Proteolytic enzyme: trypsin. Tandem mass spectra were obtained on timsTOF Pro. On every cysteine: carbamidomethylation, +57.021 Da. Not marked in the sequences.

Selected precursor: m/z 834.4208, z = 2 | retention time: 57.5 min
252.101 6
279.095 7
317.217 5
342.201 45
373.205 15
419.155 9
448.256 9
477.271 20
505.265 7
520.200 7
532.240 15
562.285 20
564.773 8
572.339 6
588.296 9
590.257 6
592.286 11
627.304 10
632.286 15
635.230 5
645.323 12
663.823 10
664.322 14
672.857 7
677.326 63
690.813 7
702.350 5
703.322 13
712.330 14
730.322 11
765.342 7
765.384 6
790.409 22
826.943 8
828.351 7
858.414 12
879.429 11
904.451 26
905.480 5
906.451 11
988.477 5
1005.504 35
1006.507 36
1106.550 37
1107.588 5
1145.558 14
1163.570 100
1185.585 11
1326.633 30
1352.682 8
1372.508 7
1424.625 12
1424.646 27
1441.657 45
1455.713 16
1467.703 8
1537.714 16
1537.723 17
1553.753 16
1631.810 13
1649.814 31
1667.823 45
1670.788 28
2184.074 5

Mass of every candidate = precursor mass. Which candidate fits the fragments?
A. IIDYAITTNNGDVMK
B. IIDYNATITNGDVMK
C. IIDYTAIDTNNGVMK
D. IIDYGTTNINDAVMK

D fits best.

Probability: 99%
Annotation:
- 279.10: internal DY
- 342.20: b3
- 448.26: y4
- 477.27: a4
- 505.27: b4
- 562.29: b5
- 645.32: b6-H2O
- 663.82: y12²⁺
- 664.32: y12²⁺ 13C
- 677.33: y6
- 712.33: y13-H2O²⁺
- 790.41: y7
- 904.45: y8
- 988.48: y9-NH3
- 1005.50: y9
- 1006.51: y9 13C
- 1106.55: y10
- 1145.56: y11-H2O
- 1163.57: y11
- 1326.63: y12
- 1424.65: y13-NH3
- 1441.66: y13
- 1537.72: y14-NH3
- 1667.82: parent